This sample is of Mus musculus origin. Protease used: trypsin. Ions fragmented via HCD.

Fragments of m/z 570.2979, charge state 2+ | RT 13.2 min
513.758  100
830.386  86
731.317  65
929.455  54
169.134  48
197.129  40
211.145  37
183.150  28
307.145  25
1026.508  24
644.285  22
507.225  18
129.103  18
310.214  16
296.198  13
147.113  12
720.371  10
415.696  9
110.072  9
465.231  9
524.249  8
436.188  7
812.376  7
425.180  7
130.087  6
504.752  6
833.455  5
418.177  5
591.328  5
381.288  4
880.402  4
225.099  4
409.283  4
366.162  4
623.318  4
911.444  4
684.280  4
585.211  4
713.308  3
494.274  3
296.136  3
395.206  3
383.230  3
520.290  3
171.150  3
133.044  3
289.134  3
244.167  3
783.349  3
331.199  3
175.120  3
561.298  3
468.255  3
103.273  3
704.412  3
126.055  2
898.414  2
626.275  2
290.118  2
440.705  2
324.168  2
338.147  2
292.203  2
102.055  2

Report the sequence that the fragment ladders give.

The neutral mass calculated from the precursor m/z 570.2979 and charge 2+ is 1138.581 Da.

y series, read from the C-terminus, starting from water plus a proton (19.018):
y1 147.113: +128.095 = K
y2 307.145: +160.032 = C(+57.02)
y3 436.188: +129.043 = E
y4 507.225: +71.037 = A
y5 644.285: +137.060 = H
y6 731.317: +87.032 = S
y7 830.386: +99.069 = V
y8 929.455: +99.069 = V
y9 1026.508: +97.053 = P
Between the last y ion and the whole peptide (MH+): 113.08 = L/I

b ladder as read from the N-terminus, with a proton (1.007) as the base:
b2 211.145: +210.138 = tentatively L/I + P, order unknown
b3 310.214: +99.069 = V
b4 409.283: +99.069 = V
b? 704.412: +295.129 = a gap (residues unknown)
b? 833.455: +129.043 = E
Mass difference, last b ion to MH+ minus H2O: 288.12 = tentatively C(+57.02) + K, order unknown

The matched peptide reads LPVVSHAEC[+57.0215]K and has a calculated mass of 1138.580 Da. The steps do not tell L from I, so the letters chosen there are not shown by the ladders.

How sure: near certain
Peaks accounted for:
  102.055 imm. E
  110.072 imm. H
  129.103 y1-H2O
  130.087 y1-NH3
  133.044 imm. C(cam)
  147.113 y1
  169.134 internal PV-CO
  183.150 a2
  197.129 internal PV
  211.145 b2
  225.099 internal SH
  289.134 y2-H2O
  290.118 y2-NH3
  292.203 b3-H2O
  296.136 internal SHA
  296.198 internal PVV
  307.145 y2
  310.214 b3
  324.168 internal VSH
  338.147 internal HAE
  366.162 y6^2+
  381.288 a4
  383.230 internal PVVS
  395.206 internal VSHA
  409.283 b4
  415.696 y7^2+
  418.177 y3-H2O
  425.180 internal SHAE
  436.188 y3
  465.231 y8^2+
  504.752 y9-H2O^2+
  507.225 y4
  513.758 y9^2+
  520.290 internal PVVSH
  561.298 prec-H2O^2+
  591.328 internal PVVSHA
  626.275 y5-H2O
  644.285 y5
  704.412 b7
  713.308 y6-H2O
  731.317 y6
  812.376 y7-H2O
  830.386 y7
  833.455 b8
  911.444 y8-H2O
  929.455 y8
  1026.508 y9